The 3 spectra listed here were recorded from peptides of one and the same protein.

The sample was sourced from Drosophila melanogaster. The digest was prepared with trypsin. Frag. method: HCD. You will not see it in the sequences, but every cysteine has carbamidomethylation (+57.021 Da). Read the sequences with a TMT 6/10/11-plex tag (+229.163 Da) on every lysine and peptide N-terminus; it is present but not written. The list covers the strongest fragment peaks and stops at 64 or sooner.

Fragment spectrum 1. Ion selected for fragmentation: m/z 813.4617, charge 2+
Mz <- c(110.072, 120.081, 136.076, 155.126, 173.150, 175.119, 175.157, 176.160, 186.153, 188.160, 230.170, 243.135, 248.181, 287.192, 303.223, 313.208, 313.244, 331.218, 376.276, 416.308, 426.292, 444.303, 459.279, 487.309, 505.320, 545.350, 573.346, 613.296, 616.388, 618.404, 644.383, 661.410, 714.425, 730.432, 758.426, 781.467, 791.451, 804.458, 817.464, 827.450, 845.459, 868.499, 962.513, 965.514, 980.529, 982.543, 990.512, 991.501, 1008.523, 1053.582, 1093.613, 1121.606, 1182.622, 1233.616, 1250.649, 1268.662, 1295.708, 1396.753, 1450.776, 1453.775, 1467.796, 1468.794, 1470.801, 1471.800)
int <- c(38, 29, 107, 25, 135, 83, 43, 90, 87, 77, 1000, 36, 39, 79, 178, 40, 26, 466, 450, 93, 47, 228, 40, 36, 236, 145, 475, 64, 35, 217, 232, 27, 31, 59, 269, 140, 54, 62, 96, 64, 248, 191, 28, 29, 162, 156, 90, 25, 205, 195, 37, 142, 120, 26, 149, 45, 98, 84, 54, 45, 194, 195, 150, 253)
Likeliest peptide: TLEANSYLEK
Estimated confidence: 99%
Peak assignments:
  376.276 y1+
  505.320 y2+
  618.404 y3+
  781.467 y4+
  868.499 y5+
  982.543 y6+
  1053.582 y7+
  1182.622 y8+
  1295.708 y9+
  331.218 b1+
  444.303 b2+
  573.346 b3+
  644.383 b4+
  758.426 b5+
  845.459 b6+
  1008.523 b7+
  1121.606 b8+
  1250.649 b9+
  487.309 y2-H2O+
  965.514 y6-NH3+
  426.292 b2-H2O+
  827.450 b6-H2O+
  990.512 b7-H2O+
  991.501 b7-NH3+
  1233.616 b9-NH3+
  303.223 a1+
  416.308 a2+
  545.350 a3+
  616.388 a4+
  730.432 a5+
  817.464 a6+
  980.529 a7+
  1093.613 a8+
  804.458 prec-H2O++
  243.135 int. LE
  136.076 imm(Y)
  230.170 tag ion

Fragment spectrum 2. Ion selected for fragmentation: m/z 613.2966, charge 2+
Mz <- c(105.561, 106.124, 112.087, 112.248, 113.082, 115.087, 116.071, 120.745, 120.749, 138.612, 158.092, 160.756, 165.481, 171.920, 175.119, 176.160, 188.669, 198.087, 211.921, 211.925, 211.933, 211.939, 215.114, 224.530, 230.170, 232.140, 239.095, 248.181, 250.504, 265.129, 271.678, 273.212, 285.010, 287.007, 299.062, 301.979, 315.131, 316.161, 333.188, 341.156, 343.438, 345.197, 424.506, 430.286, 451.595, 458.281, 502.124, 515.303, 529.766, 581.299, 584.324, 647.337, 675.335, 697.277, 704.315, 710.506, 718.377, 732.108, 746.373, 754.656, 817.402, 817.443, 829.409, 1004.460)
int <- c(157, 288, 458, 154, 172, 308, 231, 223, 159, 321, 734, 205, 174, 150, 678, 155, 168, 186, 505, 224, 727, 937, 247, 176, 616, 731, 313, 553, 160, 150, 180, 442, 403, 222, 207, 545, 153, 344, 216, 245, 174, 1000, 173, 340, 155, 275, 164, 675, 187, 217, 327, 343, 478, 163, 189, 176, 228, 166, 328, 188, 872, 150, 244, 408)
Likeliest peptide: DIGCAM[Oxidation]TGR
Estimated confidence: 99%
Peak assignments:
  175.119 y1+
  232.140 y2+
  333.188 y3+
  345.197 b1+
  458.281 b2+
  515.303 b3+
  675.335 b4+
  746.373 b5+
  158.092 y1-NH3+
  215.114 y2-NH3+
  316.161 y3-NH3+
  704.315 y7-CH4SO+
  817.402 y8-CH4SO+
  829.409 b6-CH4SO+
  430.286 a2+
  647.337 a4+
  718.377 a5+
  581.299 prec-CH4SO++
  112.087 imm(R-NH3)
  230.170 tag ion

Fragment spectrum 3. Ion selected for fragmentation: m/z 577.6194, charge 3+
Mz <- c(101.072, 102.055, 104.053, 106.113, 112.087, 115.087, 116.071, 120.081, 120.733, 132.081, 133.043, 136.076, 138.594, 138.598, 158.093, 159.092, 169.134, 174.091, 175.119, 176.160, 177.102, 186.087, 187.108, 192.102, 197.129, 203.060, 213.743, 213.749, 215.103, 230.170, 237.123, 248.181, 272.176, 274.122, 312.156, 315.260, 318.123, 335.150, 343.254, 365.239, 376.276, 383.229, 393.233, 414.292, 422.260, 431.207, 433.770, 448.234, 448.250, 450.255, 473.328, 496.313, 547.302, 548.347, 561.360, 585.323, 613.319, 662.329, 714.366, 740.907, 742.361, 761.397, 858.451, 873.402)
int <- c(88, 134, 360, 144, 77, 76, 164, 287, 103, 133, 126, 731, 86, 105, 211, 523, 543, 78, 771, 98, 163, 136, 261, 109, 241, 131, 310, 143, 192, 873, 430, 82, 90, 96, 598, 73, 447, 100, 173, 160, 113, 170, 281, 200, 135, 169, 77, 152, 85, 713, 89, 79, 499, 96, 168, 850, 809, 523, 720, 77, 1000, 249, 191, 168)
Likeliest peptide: YGYEMPVDVLCR
Estimated confidence: 99%
Peak assignments:
  175.119 y1+
  335.150 y2+
  448.234 y3+
  547.302 y4+
  662.329 y5+
  761.397 y6+
  858.451 y7+
  393.233 b1+
  450.255 b2+
  613.319 b3+
  742.361 b4+
  873.402 b5+
  158.093 y1-NH3+
  318.123 y2-NH3+
  431.207 y3-NH3+
  365.239 a1+
  422.260 a2+
  585.323 a3+
  714.366 a4+
  169.134 int. PV-CO
  187.108 int. VD-CO
  197.129 int. PV
  215.103 int. VD
  274.122 int. LC
  312.156 int. PVD
  102.055 imm(E)
  104.053 imm(M)
  112.087 imm(R-NH3)
  133.043 imm(C(cam))
  136.076 imm(Y)
  230.170 tag ion

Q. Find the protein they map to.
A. Proteasome subunit alpha type-6 (Prosalpha1, Q9XZJ4).

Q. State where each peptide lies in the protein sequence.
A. DIGCAMTGR (75-83), YGYEMPVDVLCR (105-116), TLEANSYLEK (172-181).

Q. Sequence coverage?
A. They cover 13% of the protein, 31 of its 244 residues.